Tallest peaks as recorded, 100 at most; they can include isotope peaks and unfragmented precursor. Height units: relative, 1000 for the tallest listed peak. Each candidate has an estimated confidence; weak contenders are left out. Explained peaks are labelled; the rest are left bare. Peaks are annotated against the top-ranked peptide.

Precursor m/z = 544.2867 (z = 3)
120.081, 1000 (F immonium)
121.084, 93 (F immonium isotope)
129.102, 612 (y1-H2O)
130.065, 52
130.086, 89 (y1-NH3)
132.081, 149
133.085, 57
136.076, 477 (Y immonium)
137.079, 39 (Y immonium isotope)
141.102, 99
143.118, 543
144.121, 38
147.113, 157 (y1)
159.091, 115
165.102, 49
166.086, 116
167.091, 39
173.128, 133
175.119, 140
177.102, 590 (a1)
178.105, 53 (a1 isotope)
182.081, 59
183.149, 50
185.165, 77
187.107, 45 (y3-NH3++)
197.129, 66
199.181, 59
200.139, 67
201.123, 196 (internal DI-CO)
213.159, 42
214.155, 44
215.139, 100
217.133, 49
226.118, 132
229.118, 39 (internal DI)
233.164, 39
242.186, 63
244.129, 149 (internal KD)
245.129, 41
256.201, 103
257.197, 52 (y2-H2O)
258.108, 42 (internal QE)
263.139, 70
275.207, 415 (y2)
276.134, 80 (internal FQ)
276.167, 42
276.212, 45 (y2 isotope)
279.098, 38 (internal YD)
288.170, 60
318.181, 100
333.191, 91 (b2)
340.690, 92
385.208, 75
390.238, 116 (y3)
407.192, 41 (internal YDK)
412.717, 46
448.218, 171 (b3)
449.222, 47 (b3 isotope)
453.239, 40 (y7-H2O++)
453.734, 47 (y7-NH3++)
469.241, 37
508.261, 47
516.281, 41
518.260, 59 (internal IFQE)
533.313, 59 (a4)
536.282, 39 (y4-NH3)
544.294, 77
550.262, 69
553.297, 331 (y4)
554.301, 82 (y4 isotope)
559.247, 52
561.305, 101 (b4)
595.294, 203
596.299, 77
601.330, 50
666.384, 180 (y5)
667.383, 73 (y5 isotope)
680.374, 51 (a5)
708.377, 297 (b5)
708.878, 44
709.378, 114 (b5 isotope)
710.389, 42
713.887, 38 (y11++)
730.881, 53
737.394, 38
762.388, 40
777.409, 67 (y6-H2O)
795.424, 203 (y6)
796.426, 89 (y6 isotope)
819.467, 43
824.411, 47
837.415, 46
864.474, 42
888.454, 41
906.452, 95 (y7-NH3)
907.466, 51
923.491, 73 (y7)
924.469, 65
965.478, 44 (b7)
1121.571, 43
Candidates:
- (+57.02)-FKDIFQEIYDKK: 90%
Chemical formula: C77H115N17O22 | Matched intensity: 61% | Bond coverage: 11 of 11 | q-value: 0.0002 | Order not shown by the fragments: none

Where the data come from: Sample conditions: material: liver. Cleaved with trypsin. How were the ions fragmented? By HCD.